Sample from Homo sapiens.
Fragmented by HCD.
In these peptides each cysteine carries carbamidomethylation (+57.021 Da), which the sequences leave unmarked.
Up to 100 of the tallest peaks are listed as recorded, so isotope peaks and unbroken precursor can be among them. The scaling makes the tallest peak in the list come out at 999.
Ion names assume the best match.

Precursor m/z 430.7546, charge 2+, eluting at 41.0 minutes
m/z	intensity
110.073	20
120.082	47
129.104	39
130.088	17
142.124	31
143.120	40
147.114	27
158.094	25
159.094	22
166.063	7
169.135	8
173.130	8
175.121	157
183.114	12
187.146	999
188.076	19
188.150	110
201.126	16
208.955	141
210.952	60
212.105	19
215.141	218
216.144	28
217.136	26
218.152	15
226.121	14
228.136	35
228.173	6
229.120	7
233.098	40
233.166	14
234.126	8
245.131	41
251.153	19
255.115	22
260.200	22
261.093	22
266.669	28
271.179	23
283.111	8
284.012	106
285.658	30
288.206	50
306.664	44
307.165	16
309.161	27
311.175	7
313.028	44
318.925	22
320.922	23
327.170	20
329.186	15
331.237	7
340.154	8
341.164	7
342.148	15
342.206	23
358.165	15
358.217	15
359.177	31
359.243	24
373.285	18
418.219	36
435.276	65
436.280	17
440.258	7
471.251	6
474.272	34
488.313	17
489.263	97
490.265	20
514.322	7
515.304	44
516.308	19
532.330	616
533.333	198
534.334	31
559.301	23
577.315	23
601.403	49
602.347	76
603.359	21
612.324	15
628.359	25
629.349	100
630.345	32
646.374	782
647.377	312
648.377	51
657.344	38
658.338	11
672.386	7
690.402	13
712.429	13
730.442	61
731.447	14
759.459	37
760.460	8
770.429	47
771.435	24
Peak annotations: y1 = 175.121, y2 = 288.206, y3 = 435.276, y4 = 532.330, y4++ = 266.669, y5 = 646.374, y6 = 759.459, b2 = 215.141, b3 = 329.186, y1-NH3 = 158.094, y2-NH3 = 271.179, y4-H2O = 514.322, y4-NH3 = 515.304, y5-NH3 = 629.349, b3-H2O = 311.175, a2 = 187.146, internal NP = 212.105, internal PF-CO = 217.136, internal LN = 228.136, internal PF = 245.131, internal PFL = 358.217, internal NPF = 359.177, imm(F) = 120.082, a2 iso1 = 188.150, b2 iso1 = 216.144, y3 iso1 = 436.280, y4-NH3 iso1 = 516.308, y4 iso1 = 533.333, y4 iso2 = 534.334, y5 iso1 = 647.377, y5 iso2 = 648.377, y6 iso1 = 760.460
Proposed sequence: TLNPFLR 99%
Modifications: none
Molecular formula: C40H65N11O10
Calculated mass: 859.4916 Da
Mass error: +3.6 ppm
Explained intensity: 69%
Bonds covered: 6 of 6
From protein: Vacuolar protein sorting-associated protein 35 (VPS35, Q96QK1)
Protein positions: 278-284
Organism: Homo sapiens
Observed mass: 859.495 Da
Residues whose order the peaks leave open: none